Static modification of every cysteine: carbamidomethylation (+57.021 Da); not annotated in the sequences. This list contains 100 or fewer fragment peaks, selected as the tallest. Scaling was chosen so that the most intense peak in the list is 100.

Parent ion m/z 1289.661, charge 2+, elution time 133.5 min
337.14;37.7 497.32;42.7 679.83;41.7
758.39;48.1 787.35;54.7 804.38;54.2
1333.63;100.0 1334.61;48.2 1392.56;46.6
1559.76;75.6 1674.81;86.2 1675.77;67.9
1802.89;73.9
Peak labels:
- b7-H2O, 758.39
- y7-NH3, 787.35
- y7, 804.38
- y12, 1333.63
- y14, 1559.76
- y15, 1674.81
- y16, 1802.89
Peptide call: LVYADTIKDLLANCAIQGDLESR
Conf.: low
Measured neutral mass: 2577.307 Da

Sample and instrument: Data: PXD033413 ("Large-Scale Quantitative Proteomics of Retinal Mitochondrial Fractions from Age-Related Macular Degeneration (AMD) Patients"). The sample derives from Homo sapiens. The sample: material: retinal pigment epithelium, organelle-enriched fraction; clinical group: early AMD (Minnesota Grading System stage 2). Digestion of the proteins employed trypsin. MS/MS acquired on Orbitrap Fusion Lumos.